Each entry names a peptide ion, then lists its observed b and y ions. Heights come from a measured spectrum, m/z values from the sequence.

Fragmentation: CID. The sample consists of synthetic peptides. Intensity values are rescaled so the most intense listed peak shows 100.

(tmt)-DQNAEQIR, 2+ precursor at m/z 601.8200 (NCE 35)
175.1190(12.0) [y1]
273.1557(14.0) [y4++]
288.2030(5.0) [y2]
308.6743(3.0) [y5++]
345.1971(74.0) [b1]
365.6957(2.0) [y6++]
416.2616(62.0) [y3]
473.2557(18.0) [b2]
545.3042(10.0) [y4]
587.2986(32.0) [b3]
616.3413(11.0) [y5]
658.3358(46.0) [b4]
730.3842(19.0) [y6]
787.3784(100.0) [b5]
858.4428(84.0) [y7]
915.4370(93.0) [b6]
1028.5210(51.0) [b7]

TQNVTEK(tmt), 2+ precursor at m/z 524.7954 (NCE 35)
230.1135(18.0) [b2]
344.1565(9.0) [b3]
376.2757(22.0) [y1]
410.2423(2.0) [y5++]
443.2249(41.0) [b4]
474.2716(2.0) [y6++]
505.3183(21.0) [y2]
544.2725(6.0) [b5]
606.3660(100.0) [y3]
673.3151(8.0) [b6]
705.4344(14.0) [y4]
819.4774(47.0) [y5]

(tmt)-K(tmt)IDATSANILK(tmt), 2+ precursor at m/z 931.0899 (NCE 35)
376.2757(30.0) [y1]
488.3055(2.0) [y7++]
489.3598(21.0) [y2]
537.8316(2.0) [b6++]
573.3502(4.0) [b7++]
587.4281(39.0) [b1]
602.4438(11.0) [y3]
630.3716(19.0) [b8++]
686.9136(18.0) [b9++]
700.5121(11.0) [b2]
716.4868(12.0) [y4]
743.4557(8.0) [b10++]
787.5239(11.0) [y5]
815.5391(100.0) [b3]
874.5559(15.0) [y6]
886.5762(16.0) [b4]
975.6036(10.0) [y7]
987.6239(7.0) [b5]
1046.6407(92.0) [y8]
1074.6559(6.0) [b6]
1145.6930(8.0) [b7]
1161.6677(22.0) [y9]
1259.7360(18.0) [b8]
1274.7517(27.0) [y10]
1372.8201(22.0) [b9]
1485.9041(29.0) [b10]